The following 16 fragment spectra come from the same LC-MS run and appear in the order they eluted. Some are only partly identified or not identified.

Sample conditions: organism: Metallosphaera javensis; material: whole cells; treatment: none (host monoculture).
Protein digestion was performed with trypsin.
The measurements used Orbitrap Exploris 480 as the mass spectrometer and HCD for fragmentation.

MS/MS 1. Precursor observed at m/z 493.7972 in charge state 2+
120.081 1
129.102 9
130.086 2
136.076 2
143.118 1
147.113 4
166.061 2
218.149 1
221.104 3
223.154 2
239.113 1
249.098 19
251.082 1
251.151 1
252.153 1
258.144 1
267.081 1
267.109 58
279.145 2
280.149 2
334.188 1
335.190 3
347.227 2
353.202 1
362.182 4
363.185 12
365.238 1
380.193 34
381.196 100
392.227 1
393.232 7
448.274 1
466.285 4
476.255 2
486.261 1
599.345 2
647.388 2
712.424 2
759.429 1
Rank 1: KLDEIIQK
Confidence: good, 90%
PTMs: none
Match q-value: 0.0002
Fragment assignments: 147.113: y1, 486.261: b4, 599.345: b5, 712.424: b6, 129.102: y1-H2O, 130.086: y1-NH3, 258.144: y2-NH3

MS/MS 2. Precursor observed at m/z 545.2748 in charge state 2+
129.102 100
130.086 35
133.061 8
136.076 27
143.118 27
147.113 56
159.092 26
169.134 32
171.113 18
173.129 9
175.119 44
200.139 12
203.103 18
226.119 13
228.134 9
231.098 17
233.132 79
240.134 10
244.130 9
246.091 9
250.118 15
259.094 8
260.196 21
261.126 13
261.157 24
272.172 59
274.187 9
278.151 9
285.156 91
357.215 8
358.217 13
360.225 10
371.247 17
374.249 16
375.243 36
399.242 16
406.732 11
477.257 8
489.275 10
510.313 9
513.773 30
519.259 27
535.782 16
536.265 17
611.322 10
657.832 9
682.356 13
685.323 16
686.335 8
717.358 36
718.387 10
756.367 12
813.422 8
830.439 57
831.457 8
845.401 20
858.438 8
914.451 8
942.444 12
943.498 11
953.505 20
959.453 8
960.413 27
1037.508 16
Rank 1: AQDLGVTEEK
Confidence: tentative, 60%
Alternative assignments: other, tentative, 40%
Fragment assignments: 147.113: y1, 129.102: y1-H2O, 130.086: y1-NH3, 536.265: prec-H2O^2+

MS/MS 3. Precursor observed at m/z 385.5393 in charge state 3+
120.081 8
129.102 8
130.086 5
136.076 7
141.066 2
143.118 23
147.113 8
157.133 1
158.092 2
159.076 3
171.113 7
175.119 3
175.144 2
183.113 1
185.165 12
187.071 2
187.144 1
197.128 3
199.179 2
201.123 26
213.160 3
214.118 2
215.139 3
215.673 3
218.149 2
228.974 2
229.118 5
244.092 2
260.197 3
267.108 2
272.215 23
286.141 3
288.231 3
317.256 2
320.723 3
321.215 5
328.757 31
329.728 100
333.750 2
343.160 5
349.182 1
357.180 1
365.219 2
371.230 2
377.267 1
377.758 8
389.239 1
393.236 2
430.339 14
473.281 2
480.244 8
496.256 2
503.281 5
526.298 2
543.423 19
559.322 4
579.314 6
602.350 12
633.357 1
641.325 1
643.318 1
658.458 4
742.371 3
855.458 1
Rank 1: LGELTDHELK
Confidence: good, 90%
PTMs: none
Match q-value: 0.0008
Fragment assignments: 147.113: y1, 260.197: y2, 389.239: y3, 526.298: y4, 641.325: y5, 742.371: y6, 855.458: y7, 171.113: b2, 129.102: y1-H2O, 130.086: y1-NH3, 371.230: y3-H2O, 143.118: a2

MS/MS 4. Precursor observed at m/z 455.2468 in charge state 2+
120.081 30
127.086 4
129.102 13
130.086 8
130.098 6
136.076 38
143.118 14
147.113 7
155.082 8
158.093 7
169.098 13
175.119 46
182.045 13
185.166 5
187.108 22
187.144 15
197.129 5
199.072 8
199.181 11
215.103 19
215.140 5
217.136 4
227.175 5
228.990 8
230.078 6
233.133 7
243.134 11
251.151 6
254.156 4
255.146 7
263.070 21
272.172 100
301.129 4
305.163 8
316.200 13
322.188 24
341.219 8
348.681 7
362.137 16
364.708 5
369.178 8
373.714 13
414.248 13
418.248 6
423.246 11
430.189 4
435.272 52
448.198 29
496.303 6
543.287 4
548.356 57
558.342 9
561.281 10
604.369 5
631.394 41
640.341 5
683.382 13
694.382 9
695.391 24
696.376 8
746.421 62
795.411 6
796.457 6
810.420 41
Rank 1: VDM(ox)IIFR
Confidence: firm, 99%
PTMs: oxidation on M3
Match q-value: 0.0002
Fragment assignments: 175.119: y1, 322.188: y2, 435.272: y3, 548.356: y4, 695.391: y5, 810.420: y6, 215.103: b2, 362.137: b3, 158.093: y1-NH3, 305.163: y2-NH3, 418.248: y3-NH3, 631.394: y5-CH4SO, 746.421: y6-CH4SO, 187.108: a2, 423.246: prec-CH4SO^2+, 120.081: F immonium

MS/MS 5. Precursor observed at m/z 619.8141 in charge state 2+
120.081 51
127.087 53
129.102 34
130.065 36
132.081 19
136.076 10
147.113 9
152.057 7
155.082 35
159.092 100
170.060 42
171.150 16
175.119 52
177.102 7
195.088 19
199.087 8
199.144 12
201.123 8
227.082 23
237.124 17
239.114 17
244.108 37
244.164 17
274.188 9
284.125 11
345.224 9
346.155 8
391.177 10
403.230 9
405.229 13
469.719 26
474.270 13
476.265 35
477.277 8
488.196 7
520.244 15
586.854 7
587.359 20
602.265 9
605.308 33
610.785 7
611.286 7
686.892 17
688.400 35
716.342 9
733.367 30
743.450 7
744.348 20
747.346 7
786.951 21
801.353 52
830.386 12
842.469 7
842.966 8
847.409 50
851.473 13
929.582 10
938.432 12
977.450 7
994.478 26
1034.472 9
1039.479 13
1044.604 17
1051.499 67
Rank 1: HGFYEIFTPK
Confidence: good, 90%
PTMs: none
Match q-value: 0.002
Fragment assignments: 147.113: y1, 244.164: y2, 195.088: b2, 747.346: b6, 129.102: y1-H2O, 474.270: y4-H2O, 587.359: y5-H2O, 977.450: b8-H2O, 120.081: F immonium, 136.076: Y immonium

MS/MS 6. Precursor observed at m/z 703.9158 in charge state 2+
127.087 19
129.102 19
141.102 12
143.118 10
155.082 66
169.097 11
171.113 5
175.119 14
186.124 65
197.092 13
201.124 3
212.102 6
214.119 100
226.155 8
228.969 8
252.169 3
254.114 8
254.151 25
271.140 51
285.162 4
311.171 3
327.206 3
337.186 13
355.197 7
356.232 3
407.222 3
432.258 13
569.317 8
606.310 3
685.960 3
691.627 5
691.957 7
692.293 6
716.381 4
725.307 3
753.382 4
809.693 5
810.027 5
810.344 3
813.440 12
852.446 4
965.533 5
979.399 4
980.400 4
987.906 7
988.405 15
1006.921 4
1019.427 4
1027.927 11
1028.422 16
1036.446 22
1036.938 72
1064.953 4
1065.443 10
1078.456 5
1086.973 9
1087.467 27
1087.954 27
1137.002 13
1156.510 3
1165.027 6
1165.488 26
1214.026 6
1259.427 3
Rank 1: KLSIIVFSGTVDK
Confidence: good, 90%
PTMs: none
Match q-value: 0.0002
Fragment assignments: 606.310: y6, 753.382: y7, 852.446: y8, 965.533: y9, 129.102: y1-H2O

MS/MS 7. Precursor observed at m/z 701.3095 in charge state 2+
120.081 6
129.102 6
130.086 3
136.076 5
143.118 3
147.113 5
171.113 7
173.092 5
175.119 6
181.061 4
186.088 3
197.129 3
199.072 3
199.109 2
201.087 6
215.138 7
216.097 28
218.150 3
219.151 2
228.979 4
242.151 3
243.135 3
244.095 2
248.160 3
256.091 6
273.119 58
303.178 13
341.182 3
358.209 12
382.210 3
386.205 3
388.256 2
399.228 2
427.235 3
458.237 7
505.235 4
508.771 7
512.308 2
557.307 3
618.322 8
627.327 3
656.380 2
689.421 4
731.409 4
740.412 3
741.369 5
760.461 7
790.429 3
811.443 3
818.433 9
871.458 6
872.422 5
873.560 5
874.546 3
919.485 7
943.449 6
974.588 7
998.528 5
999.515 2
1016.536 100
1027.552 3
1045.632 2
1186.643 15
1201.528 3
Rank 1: AEEEAMSNAFFR
Confidence: good, 90%
PTMs: none
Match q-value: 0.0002
Fragment assignments: 175.119: y1, 741.369: y6, 943.449: y8, 1201.528: y10, 201.087: b2, 173.092: a2, 120.081: F immonium
Apparently also in the isolation window: SQGLPTTVISDAGR, 2+, precursor 701.37. Ions: 216.097: b2, 273.119: b3, 303.178: y3, 386.205: b4, 505.235: y5, 618.322: y6, 818.433: y8, 919.485: y9, 1016.536: y10, 1186.643: y12

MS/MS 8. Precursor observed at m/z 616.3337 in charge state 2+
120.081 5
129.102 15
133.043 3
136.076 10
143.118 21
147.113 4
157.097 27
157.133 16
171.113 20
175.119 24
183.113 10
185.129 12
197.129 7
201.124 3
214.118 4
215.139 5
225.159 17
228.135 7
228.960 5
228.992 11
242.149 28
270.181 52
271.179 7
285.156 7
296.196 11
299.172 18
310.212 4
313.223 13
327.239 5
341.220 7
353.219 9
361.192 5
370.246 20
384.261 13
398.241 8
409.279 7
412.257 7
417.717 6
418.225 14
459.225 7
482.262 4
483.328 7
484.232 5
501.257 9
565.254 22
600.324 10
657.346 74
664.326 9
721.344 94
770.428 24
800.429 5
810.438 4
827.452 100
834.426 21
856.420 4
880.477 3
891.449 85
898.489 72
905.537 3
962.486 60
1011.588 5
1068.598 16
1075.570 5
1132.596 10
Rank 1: VGLAGLGVM(ox)GWR
Confidence: firm, 99%
PTMs: oxidation on M9
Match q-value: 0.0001
Fragment assignments: 175.119: y1, 418.225: y3, 565.254: y4, 664.326: y5, 721.344: y6, 834.426: y7, 417.717: y7^2+, 891.449: y8, 962.486: y9, 1075.570: y10, 1132.596: y11, 157.097: b2, 270.181: b3, 341.220: b4, 398.241: b5, 501.257: y4-CH4SO, 600.324: y5-CH4SO, 657.346: y6-CH4SO, 770.428: y7-CH4SO, 827.452: y8-CH4SO, 898.489: y9-CH4SO, 1068.598: y11-CH4SO, 129.102: a2, 313.223: a4, 370.246: a5, 143.118: int. GL-CO, 157.133: int. LA-CO, 171.113: int. GL, 185.129: int. LA, 228.135: int. GLG, 242.149: int. GLA, 299.172: int. GLAG

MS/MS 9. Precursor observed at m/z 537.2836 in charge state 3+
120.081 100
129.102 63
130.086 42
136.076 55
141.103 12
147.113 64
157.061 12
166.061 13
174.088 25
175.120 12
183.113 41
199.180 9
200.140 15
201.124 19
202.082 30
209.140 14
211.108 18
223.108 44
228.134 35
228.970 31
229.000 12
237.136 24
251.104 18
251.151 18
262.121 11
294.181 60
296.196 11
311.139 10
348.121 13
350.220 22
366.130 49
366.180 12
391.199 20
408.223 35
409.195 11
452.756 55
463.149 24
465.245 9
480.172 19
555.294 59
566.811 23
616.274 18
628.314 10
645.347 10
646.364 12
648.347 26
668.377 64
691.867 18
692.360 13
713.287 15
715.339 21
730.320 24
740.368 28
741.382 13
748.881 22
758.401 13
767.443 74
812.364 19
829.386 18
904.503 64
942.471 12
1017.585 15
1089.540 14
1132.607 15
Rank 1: INSYDIHVIFNFK
Confidence: firm, 99%
PTMs: none
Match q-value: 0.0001
Fragment assignments: 147.113: y1, 294.181: y2, 408.223: y3, 555.294: y4, 668.377: y5, 767.443: y6, 904.503: y7, 452.756: y7^2+, 1017.585: y8, 1132.607: y9, 566.811: y9^2+, 648.347: y10^2+, 691.867: y11^2+, 748.881: y12^2+, 228.134: b2, 942.471: b8, 129.102: y1-H2O, 130.086: y1-NH3, 391.199: y3-NH3, 740.368: y12-NH3^2+, 211.108: b2-NH3, 200.140: a2, 174.088: int. NS-CO, 202.082: int. NS, 209.140: int. HV-CO, 223.108: int. SY-CO, 237.136: int. HV, 251.104: int. SY, 251.151: int. IH, 262.121: int. FN, 348.121: int. SYD-H2O, 350.220: int. IHV, 366.130: int. SYD, 366.180: int. DIH, 465.245: int. DIHV, 480.172: int. NSYD, 120.081: F immonium, 136.076: Y immonium

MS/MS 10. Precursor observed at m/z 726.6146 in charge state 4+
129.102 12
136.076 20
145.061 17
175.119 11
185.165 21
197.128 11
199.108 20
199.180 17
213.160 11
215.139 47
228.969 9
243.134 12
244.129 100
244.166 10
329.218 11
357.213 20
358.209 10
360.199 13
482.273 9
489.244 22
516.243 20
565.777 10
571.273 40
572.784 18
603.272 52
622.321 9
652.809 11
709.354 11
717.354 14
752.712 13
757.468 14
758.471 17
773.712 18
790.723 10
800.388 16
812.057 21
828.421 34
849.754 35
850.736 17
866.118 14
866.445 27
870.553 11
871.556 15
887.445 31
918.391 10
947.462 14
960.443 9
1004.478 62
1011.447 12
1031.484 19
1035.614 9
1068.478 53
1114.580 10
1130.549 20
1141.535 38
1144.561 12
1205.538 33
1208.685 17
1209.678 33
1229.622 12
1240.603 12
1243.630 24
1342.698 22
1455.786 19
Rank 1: SGVILDDRAPYEAVLVHGFM(ox)LDEQGR
Confidence: firm, 99%
PTMs: oxidation on M20
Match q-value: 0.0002
Fragment assignments: 175.119: y1, 360.199: y3, 489.244: y4, 717.354: y6, 1011.447: y8, 1068.478: y9, 1205.538: y10, 603.272: y10^2+, 652.809: y11^2+, 709.354: y12^2+, 773.712: y20^3+, 812.057: y21^3+, 849.754: y22^3+, 887.445: y23^3+, 145.061: b2, 244.129: b3, 357.213: b4, 800.388: y7-CH4SO, 947.462: y8-CH4SO, 1004.478: y9-CH4SO, 1141.535: y10-CH4SO, 571.273: y10-CH4SO^2+, 1240.603: y11-CH4SO, 329.218: a4, 136.076: Y immonium

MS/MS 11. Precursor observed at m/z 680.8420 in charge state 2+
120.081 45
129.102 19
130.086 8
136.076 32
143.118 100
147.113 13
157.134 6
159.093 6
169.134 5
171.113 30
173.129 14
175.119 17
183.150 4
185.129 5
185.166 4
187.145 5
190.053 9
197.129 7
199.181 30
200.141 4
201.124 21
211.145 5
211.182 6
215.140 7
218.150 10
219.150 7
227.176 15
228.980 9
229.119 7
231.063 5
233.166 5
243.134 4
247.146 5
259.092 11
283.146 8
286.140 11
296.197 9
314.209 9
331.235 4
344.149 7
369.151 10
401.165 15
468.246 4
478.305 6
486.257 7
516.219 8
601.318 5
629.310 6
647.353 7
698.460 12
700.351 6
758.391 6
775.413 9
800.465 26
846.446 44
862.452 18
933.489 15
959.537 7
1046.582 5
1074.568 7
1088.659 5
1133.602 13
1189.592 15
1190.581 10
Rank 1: (ac)-M(ox)EELPSTAVGIR
Confidence: good, 90%
PTMs: acetylation on the N-terminus and oxidation on M1
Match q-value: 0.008
Fragment assignments: 175.119: y1, 800.465: y8, 190.053: b1
Apparently also in the isolation window: LLSLAGSLEELSK, 2+, precursor 680.39. Ions: 147.113: y1, 227.176: b2, 314.209: b3, 862.452: y8, 933.489: y9, 1133.602: y11

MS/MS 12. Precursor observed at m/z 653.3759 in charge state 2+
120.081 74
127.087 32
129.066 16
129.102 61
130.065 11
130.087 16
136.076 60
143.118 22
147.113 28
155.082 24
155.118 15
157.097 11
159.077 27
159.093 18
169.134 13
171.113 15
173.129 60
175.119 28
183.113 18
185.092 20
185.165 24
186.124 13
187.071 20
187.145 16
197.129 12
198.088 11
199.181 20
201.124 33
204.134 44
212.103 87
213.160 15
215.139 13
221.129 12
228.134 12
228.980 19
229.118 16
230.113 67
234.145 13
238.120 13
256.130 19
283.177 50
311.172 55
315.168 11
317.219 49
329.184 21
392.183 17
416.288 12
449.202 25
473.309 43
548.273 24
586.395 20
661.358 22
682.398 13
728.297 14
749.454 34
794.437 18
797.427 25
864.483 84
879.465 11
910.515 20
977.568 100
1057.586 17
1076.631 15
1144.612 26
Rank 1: GATVIDYLGVLGK
Confidence: firm, 99%
PTMs: none
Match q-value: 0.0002
Fragment assignments: 147.113: y1, 204.134: y2, 317.219: y3, 416.288: y4, 473.309: y5, 586.395: y6, 749.454: y7, 864.483: y8, 977.568: y9, 1076.631: y10, 129.066: b2, 230.113: b3, 329.184: b4, 129.102: y1-H2O, 130.087: y1-NH3, 186.124: y2-H2O, 212.103: b3-H2O, 311.172: b4-H2O, 143.118: int. LG-CO, 157.097: int. GV, 171.113: int. LG, 173.129: int. TV-CO, 183.113: int. TV-H2O, 185.165: int. VI-CO, 201.124: int. TV, 213.160: int. VI, 229.118: int. ID, 392.183: int. IDY, 449.202: int. DYLG, 136.076: Y immonium
Apparently also in the isolation window: DASSLGDGLSFLDTHAVVR, 3+, precursor 654.00. Ions: 175.119: y1, 187.071: b2, 682.398: y6, 797.427: y7, 910.515: y8, 1057.586: y9, 1144.612: y10

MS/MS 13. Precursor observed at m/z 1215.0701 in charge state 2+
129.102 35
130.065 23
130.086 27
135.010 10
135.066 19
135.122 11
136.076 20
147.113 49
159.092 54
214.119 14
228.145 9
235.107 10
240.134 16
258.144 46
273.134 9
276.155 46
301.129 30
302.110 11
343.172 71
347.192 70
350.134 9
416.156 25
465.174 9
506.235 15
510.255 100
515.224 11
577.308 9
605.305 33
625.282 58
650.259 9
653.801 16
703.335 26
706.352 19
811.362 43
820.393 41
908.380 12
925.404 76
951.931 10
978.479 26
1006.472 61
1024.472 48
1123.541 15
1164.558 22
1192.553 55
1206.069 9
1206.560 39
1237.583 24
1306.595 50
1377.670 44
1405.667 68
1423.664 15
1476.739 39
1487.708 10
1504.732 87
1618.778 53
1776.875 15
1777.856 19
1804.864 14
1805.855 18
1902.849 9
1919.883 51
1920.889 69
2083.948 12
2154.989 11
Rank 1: RADYVTNWWNVVNWDYAEK
Confidence: firm, 99%
PTMs: none
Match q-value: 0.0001
Fragment assignments: 147.113: y1, 276.155: y2, 347.192: y3, 510.255: y4, 625.282: y5, 811.362: y6, 925.404: y7, 1024.472: y8, 1123.541: y9, 1237.583: y10, 1423.664: y11, 228.145: b2, 343.172: b3, 506.235: b4, 605.305: b5, 706.352: b6, 820.393: b7, 1006.472: b8, 1192.553: b9, 1306.595: b10, 653.801: b10^2+, 1405.667: b11, 703.335: b11^2+, 1504.732: b12, 1618.778: b13, 1804.864: b14, 1919.883: b15, 129.102: y1-H2O, 130.086: y1-NH3, 258.144: y2-H2O, 908.380: y7-NH3, 1487.708: b12-NH3, 1902.849: b15-NH3, 951.931: b15-NH3^2+, 577.308: a5, 978.479: a8, 1164.558: a9, 1377.670: a11, 1476.739: a12, 1206.069: prec-H2O^2+, 1206.560: prec-NH3^2+, 214.119: int. NV, 235.107: int. YA, 273.134: int. NW-CO, 301.129: int. NW, 350.134: int. ADY, 416.156: int. NWD, 465.174: int. WDY, 515.224: int. VNWD, 136.076: Y immonium, 159.092: W immonium, 1805.855: b14 13C, 1920.889: b15 13C

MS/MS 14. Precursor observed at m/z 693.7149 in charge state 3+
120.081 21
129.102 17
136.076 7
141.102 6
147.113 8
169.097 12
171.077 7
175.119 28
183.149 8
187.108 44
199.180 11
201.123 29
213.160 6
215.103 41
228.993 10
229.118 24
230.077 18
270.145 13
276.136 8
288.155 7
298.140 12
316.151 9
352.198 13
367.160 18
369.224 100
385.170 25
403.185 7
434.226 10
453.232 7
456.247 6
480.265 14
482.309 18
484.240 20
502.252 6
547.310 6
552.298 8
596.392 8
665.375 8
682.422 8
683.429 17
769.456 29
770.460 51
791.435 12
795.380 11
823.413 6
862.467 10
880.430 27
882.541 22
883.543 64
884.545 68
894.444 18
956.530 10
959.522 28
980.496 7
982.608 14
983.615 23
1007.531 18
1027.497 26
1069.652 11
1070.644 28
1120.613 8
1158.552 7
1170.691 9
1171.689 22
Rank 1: DNIPFHAVILPAMLLASEK
Confidence: firm, 99%
PTMs: none
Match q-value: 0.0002
Fragment assignments: 147.113: y1, 434.226: y4, 547.310: y5, 791.435: y7, 862.467: y8, 959.522: y9, 480.265: y9^2+, 230.077: b2, 795.380: b7, 894.444: b8, 1007.531: b9, 1120.613: b10, 129.102: y1-H2O, 552.298: b10-NH3^2+, 120.081: F immonium

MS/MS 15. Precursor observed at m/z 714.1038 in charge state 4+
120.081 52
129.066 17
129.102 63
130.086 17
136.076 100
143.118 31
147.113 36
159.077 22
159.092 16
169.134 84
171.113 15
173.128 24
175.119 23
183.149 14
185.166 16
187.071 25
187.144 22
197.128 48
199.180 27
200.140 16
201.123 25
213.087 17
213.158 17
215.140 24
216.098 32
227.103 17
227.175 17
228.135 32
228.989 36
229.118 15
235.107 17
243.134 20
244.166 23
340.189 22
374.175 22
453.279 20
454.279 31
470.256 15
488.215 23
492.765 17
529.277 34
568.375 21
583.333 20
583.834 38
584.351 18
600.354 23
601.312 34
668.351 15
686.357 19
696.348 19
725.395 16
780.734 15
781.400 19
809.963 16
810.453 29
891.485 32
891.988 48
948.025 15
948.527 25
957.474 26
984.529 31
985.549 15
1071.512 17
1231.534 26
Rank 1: DAMPVTLGQELHAYADALSHDLNMLK
Confidence: tentative, 60%
Alternative assignments: other, tentative, 40%
Fragment assignments: 147.113: y1, 957.474: y8, 781.400: y14^2+, 780.734: y21^3+, 187.071: b2, 129.102: y1-H2O, 130.086: y1-NH3, 159.077: a2, 136.076: Y immonium

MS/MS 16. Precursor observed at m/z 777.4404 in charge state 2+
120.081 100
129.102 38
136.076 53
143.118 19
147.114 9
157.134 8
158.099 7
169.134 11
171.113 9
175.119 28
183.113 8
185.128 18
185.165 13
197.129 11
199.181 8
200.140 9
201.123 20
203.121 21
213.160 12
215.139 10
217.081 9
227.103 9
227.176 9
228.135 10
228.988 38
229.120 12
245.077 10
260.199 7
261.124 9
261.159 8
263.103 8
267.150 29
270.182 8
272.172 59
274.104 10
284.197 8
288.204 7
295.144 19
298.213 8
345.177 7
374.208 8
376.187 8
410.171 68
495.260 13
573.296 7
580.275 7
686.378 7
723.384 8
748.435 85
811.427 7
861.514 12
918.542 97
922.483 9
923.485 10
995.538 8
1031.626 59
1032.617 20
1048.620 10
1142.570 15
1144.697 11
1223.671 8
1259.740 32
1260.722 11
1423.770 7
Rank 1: FFDILGIPYLISR
Confidence: firm, 99%
PTMs: none
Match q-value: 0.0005
Fragment assignments: 175.119: y1, 748.435: y6, 861.514: y7, 918.542: y8, 1031.626: y9, 1259.740: y11, 295.144: b2, 410.171: b3, 267.150: a2, 143.118: int. LG-CO, 171.113: int. LG, 183.113: int. IS-H2O, 199.181: int. IL-CO, 201.123: int. IS, 227.176: int. IL, 229.120: int. DI, 261.124: int. PY, 263.103: int. FD, 284.197: int. ILG, 374.208: int. IPY, 376.187: int. FDI, 120.081: F immonium, 136.076: Y immonium